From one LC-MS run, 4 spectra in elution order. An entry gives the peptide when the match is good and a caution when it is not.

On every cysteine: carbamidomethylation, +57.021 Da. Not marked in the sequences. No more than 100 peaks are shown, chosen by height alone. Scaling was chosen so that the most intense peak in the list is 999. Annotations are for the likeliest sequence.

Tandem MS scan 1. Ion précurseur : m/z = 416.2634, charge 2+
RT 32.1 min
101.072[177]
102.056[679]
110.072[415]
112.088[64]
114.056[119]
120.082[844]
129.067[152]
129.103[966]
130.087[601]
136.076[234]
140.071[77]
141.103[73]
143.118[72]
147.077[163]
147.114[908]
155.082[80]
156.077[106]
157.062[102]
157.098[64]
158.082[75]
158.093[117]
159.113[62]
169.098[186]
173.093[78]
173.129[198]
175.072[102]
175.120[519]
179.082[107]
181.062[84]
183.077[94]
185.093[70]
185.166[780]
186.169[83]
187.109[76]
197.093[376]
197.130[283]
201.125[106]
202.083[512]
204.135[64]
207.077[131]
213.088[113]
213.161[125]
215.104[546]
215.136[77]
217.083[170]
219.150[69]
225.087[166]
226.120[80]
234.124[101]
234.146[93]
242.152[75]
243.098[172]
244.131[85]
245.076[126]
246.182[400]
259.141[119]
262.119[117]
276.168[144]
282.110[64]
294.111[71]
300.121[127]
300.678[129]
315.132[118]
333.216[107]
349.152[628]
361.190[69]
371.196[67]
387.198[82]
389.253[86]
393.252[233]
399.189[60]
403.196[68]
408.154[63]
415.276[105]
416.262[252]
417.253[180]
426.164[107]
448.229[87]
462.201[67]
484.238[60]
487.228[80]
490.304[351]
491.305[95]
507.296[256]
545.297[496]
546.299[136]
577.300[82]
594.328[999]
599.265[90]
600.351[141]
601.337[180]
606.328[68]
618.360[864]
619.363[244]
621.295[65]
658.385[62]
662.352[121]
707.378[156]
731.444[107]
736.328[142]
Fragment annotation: none
Leading candidate: no reliable match
Measured neutral mass: 830.512 Da

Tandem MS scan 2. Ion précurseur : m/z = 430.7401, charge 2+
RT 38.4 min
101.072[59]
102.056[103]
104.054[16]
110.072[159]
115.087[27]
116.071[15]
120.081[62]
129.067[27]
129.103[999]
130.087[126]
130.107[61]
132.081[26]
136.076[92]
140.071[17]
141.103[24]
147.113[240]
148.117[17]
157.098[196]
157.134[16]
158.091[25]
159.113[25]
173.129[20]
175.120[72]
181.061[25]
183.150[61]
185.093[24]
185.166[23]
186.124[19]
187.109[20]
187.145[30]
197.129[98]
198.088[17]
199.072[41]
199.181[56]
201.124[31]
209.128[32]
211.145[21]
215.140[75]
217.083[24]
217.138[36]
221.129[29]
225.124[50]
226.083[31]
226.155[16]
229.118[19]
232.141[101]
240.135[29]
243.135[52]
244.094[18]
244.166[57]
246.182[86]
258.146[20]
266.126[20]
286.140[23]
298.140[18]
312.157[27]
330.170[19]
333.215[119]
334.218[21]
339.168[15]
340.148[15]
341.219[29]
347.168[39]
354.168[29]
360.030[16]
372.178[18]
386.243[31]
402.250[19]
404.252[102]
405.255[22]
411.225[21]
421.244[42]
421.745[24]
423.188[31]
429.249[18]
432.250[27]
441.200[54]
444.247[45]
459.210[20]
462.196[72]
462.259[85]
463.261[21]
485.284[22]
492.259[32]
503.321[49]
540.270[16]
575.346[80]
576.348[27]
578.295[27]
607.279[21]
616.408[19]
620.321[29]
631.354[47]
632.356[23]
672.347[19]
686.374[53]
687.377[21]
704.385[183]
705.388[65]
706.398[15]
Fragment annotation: {"102.056": "immonium E", "129.103": "a2", "130.087": "y1-NH3", "130.107": "a2 isotope", "147.113": "y1", "148.117": "y1 isotope", "157.098": "b2", "159.113": "internal-SV-CO", "187.109": "internal-SV", "199.072": "internal-ES-H2O", "201.124": "internal-VE-CO", "215.140": "internal-EI-CO", "217.083": "internal-ES", "225.124": "internal-EI-H2O", "229.118": "internal-VE", "243.135": "internal-EI", "246.182": "y2", "258.146": "a3", "286.140": "b3", "312.157": "internal-IES-H2O", "330.170": "internal-IES", "333.215": "y3", "334.218": "y3 isotope", "354.168": "internal-EIE-H2O", "372.178": "internal-EIE", "444.247": "y4-H2O", "459.210": "internal-EIES", "462.259": "y4", "463.261": "y4 isotope", "575.346": "y5", "576.348": "y5 isotope", "686.374": "y6-H2O", "687.377": "y6-H2O isotope", "704.385": "y6", "705.388": "y6 isotope", "706.398": "y6 2nd isotope"}
Leading candidate: GVEIESVK
P(correct): 0.95
Precursor error: +0.6 ppm
Matched intensity: 57%
Backbone bonds with an ion: 6 of 7
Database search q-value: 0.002
Measured neutral mass: 859.466 Da

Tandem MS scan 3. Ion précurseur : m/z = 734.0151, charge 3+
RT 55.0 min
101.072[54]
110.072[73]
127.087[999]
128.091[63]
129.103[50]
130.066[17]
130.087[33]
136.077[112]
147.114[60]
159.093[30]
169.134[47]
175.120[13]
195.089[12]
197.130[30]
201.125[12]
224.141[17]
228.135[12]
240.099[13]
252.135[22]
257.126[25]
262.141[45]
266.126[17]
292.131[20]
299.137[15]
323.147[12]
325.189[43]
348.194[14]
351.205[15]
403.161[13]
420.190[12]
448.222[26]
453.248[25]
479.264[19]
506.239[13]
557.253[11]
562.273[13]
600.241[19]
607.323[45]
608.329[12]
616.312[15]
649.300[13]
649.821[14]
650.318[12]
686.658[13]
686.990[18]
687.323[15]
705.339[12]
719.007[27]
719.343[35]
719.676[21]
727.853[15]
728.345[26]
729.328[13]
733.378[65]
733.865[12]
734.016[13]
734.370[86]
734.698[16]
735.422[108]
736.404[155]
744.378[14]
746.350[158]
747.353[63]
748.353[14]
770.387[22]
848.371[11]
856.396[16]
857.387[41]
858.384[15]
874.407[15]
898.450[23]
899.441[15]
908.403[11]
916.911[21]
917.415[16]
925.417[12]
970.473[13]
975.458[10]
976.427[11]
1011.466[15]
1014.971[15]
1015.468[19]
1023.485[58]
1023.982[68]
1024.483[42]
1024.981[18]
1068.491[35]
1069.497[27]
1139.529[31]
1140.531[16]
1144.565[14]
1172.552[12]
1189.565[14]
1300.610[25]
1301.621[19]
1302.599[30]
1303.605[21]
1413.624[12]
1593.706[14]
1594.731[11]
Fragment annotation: none
Leading candidate: unknown
Measured neutral mass: 2199.023 Da

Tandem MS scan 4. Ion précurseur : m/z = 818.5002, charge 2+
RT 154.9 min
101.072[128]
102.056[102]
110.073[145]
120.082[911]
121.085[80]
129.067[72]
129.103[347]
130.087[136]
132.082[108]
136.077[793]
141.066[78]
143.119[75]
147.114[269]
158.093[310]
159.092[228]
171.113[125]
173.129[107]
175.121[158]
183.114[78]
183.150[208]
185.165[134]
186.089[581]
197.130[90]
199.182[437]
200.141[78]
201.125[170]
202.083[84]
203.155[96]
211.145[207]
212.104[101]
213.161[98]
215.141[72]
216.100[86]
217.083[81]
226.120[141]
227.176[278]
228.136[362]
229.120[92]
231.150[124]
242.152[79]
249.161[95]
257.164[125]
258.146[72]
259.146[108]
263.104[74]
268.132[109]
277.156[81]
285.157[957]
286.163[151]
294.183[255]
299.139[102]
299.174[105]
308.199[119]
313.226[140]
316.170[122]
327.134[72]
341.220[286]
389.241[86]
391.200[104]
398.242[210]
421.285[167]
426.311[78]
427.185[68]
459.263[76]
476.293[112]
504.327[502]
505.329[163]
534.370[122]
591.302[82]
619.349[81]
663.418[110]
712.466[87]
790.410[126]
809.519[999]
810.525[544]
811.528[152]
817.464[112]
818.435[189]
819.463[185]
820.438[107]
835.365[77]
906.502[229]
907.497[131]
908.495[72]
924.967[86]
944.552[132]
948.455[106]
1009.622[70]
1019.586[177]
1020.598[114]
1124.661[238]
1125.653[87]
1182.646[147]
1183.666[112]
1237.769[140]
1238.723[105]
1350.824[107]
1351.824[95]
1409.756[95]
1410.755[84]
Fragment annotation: none
Leading candidate: no confident match
Measured neutral mass: 1634.986 Da

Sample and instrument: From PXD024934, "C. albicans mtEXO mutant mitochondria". Organism of origin: Candida albicans. Isolated mitochondria; filter-aided sample preparation with trypsin digestion on 30 kDa spin filters; LC-MS/MS on an LTQ Orbitrap Elite. enzyme=trypsin. Instrument = LTQ Orbitrap Elite; fragmentation = HCD.